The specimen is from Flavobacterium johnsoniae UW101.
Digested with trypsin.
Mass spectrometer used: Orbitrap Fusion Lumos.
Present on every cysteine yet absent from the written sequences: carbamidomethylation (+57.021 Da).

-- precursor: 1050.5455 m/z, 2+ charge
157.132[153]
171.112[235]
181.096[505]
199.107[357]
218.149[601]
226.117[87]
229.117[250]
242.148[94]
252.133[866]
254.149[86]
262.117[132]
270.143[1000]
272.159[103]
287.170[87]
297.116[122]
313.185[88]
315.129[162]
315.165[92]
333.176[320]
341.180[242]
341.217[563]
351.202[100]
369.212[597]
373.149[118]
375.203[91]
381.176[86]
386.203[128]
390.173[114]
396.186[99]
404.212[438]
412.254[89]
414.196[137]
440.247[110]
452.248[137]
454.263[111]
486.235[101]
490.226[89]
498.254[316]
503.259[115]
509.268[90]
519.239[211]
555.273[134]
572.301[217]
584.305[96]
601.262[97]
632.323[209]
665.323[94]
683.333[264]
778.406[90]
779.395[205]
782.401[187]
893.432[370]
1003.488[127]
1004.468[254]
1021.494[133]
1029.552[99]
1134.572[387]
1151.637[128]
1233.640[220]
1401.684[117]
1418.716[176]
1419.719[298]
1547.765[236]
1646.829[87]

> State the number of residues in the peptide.
Residue count: 20.

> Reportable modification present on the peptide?
Yes. Present: deamidation on N18.

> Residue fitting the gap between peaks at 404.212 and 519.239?
The match is aspartate (D): gap 115.027, residue mass 115.027.

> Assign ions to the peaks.
y2 at 218.15 | y3 at 333.18 | y4 at 404.21 | y5 at 519.24 | y6 at 632.32 | y7 at 779.40 | y8 at 893.43 | y9 at 1021.49 | y10 at 1134.57 | y11 at 1233.64 | y13 at 1418.72 | y14 at 1547.77 | y15 at 1646.83 | b5 at 454.26 | y3-H2O at 315.17 | y4-H2O at 386.20 | y9-H2O at 1003.49 | y9-NH3 at 1004.47 | y13-NH3 at 1401.68 | a2 at 157.13 | internal PTA-H2O at 252.13 | internal TAV-H2O at 254.15 | internal PTA at 270.14 | internal TAV at 272.16 | internal EGQ-H2O at 297.12 | internal EGQ at 315.13 | internal QVL at 341.22 | internal PTAV at 369.21 | internal NFL at 375.20 | internal QNF at 390.17 | internal VEGQ at 414.20 | internal NFLD at 490.23 | internal PTAVE at 498.25 | internal LQNF at 503.26 | internal PTAVEG at 555.27 | y13 isotope at 1419.72

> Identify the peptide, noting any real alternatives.
AIPTAVEGQVLQNFLDAN[Deamidated]AK (secure)

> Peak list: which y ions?
y2, y3, y4, y5, y6, y7, y8, y9, y10, y11, y13, y14 and y15.